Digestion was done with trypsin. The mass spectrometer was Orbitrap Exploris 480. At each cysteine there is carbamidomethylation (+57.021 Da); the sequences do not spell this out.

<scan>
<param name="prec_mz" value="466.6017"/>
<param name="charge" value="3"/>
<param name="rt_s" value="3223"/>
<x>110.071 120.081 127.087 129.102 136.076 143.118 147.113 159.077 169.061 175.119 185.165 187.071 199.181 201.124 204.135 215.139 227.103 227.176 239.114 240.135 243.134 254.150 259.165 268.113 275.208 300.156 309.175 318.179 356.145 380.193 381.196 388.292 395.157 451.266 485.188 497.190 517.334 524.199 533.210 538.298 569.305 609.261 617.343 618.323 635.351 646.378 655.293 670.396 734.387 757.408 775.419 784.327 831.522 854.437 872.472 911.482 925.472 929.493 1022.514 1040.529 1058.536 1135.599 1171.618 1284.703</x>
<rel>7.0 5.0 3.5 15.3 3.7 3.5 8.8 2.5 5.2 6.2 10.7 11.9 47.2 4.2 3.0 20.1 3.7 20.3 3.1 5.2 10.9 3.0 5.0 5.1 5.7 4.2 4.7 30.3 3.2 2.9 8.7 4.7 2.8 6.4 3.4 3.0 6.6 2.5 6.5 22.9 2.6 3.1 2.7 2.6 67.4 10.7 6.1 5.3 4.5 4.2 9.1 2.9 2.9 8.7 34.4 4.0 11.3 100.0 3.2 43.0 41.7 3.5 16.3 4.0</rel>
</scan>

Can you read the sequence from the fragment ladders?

The precursor m/z of 466.6017 at charge 3+ translates to a neutral mass of 1396.783 Da.

y series, C-terminal end first, starting from the mass of water plus a proton (19.018):
y1 147.113: +128.095 = K
y2 275.208: +128.095 = K
y3 388.292: +113.084 = L/I
y4 517.334: +129.042 = E
y5 646.378: +129.044 = E
y6 775.419: +129.041 = E
y7 872.472: +97.053 = P
y8 929.493: +57.021 = G
y9 1058.536: +129.043 = E
y10 1171.618: +113.082 = L/I
y11 1284.703: +113.085 = L/I
End of the y ladder to MH+: 113.09 = L/I

Result: ILLEGPEEELKK, 1396.781 Da (calculated). The ladders do not distinguish L from I.

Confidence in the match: 0.99
Explained peaks:
ion	m/z
y_8+	929.493
a_2+	199.181
y_9-H2O+	1040.529
y_9+	1058.536
y_7+	872.472
b_2+	227.176
internal LE-CO	215.139
y_10+	1171.618
y_1-H2O+	129.102
internal EG	187.071
internal LE	243.134
y_5+	646.378
y_6+	775.419
y_1+	147.113
y_4+	517.334
y_2+	275.208
internal EG-H2O	169.061
y_3+	388.292
internal LEG	300.156
y_6-H2O+	757.408
y_11+	1284.703
y_8-H2O+	911.482
internal PE	227.103
internal PEEE	485.188
internal PEE	356.145
b_11-H2O++	617.343
internal EG-CO	159.077